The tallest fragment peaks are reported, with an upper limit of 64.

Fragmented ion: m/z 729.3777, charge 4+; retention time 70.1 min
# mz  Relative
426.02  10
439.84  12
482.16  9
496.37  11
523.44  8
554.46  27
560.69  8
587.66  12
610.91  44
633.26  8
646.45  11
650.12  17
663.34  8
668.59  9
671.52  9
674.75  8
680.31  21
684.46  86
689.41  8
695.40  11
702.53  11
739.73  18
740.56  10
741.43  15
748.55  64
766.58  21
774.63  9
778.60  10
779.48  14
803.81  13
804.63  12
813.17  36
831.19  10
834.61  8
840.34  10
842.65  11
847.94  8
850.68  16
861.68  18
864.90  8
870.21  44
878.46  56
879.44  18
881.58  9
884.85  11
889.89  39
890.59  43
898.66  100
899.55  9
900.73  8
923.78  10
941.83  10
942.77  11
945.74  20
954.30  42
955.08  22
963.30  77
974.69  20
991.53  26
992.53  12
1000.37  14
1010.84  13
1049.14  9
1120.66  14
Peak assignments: {"554.46": "y10 2+", "610.91": "y11 2+", "684.46": "y12 2+", "748.55": "y13 2+", "774.63": "b14 2+", "813.17": "y14 2+", "847.94": "b15 2+", "850.68": "y7", "870.21": "y15 2+", "898.66": "y16 2+", "963.30": "y17 2+"}
Likeliest peptide: LGEHNINVLEGNEQFIDAAN(+0.98)IIKHPK
Estimated confidence: 0.35

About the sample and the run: Species listed for the study: Mus musculus and Rattus norvegicus. The study asks how secreted Noelin (olfactomedin) proteins organize an extracellular network that anchors AMPA-type glutamate receptors. Solubilized brain membrane fractions from wild-type and Noelin knockout mice were affinity-purified with antibodies against Noelin-1, a His tag or the AMPA receptor subunits GluA1-4, and the co-purified proteins were identified by mass spectrometry. Experimental condition: method: Orbitrap Elite, nanoLC-MS/MS, CID top-10, positive; genotype: wild type; treatment: affinity purification with anti-His-tag antibody. Protease: trypsin. The experiment used CID for fragmentation. Fragment masses are of low resolution, good to about 0.5 m/z.